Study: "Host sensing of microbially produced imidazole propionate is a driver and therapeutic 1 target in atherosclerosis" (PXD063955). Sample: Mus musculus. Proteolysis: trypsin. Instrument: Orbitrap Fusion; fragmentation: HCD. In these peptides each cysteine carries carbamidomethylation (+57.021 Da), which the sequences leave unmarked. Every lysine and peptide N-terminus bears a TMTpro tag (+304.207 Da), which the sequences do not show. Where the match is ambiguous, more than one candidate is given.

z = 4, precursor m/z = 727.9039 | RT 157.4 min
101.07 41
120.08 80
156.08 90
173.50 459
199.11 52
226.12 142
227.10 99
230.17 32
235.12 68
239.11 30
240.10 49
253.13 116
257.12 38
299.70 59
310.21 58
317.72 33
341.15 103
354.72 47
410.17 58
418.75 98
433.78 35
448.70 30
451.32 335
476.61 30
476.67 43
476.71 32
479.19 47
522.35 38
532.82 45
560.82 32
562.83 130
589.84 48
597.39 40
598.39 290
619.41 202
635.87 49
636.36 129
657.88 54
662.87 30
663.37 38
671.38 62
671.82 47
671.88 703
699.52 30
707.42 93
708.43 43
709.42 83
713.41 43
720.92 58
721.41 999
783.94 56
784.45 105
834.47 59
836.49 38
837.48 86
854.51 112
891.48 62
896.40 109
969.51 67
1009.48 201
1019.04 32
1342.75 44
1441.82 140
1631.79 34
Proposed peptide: EKEEFAVPENSSVQQFK
Probability: 99%
Alternatives: none close
Precursor mass error: +2.2 ppm; Backbone bonds with an ion: 10 of 16; Protein: Ubiquilin-1 (Ubqln1, Q8R317); Organism: Mus musculus
Peaks accounted for: 101.07 = immonium Q, 120.08 = immonium F, 199.11 = int PE-CO, 227.10 = int PE, 257.12 = int QQ, 299.70 = y2++, 341.15 = int PEN, 433.78 = b2++, 451.32 = y1, 562.83 = b4++, 598.39 = y2, 636.36 = b5++, 663.37 = b6-NH3++, 671.88 = b6++, 709.42 = y3-NH3, 721.41 = b7++, 834.47 = b9++, 836.49 = y4-H2O, 837.48 = y4-NH3, 854.51 = y4, 891.48 = b10++, 969.51 = b12-H2O++, 1019.04 = b13-H2O++, 1342.75 = b6, 1441.82 = b7